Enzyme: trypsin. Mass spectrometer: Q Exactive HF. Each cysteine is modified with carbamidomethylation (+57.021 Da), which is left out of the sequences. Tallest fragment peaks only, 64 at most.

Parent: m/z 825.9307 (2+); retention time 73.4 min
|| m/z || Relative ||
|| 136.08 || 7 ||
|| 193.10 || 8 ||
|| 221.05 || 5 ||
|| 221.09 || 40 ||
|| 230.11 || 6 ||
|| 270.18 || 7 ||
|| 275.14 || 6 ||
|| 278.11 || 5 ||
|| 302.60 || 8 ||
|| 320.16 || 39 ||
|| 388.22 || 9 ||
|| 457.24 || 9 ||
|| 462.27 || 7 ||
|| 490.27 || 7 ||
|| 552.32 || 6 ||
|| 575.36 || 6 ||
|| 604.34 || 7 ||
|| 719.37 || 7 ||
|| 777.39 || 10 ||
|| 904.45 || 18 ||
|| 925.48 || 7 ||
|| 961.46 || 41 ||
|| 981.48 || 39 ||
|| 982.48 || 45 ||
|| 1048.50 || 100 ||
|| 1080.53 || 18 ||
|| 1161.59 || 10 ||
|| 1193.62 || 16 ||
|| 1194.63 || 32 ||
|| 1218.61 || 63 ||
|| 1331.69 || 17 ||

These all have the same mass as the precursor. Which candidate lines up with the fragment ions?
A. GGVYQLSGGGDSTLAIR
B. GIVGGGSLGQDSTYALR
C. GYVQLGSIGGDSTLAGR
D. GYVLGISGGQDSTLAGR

Best fit: D
Matches (b and y ions) = 1 for A, 1 for B, 5 for C and 11 for D.

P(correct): 90%
Assigned peaks: y6 = 604.34, y7 = 719.37, y9 = 904.45, y10 = 961.46, y11 = 1048.50, y12 = 1161.59, y13 = 1218.61, y14 = 1331.69, b2 = 221.09, b3 = 320.16, b5 = 490.27, a2 = 193.10, a5 = 462.27, internal VLG = 270.18, imm. Y = 136.08
Probable co-eluting peptide: TGAAGVLVGFGGGAASTTR/2 at m/z 825.44, with b3 = 230.11, b6 = 457.24, y9 = 777.39, y11 = 981.48, y13 = 1193.62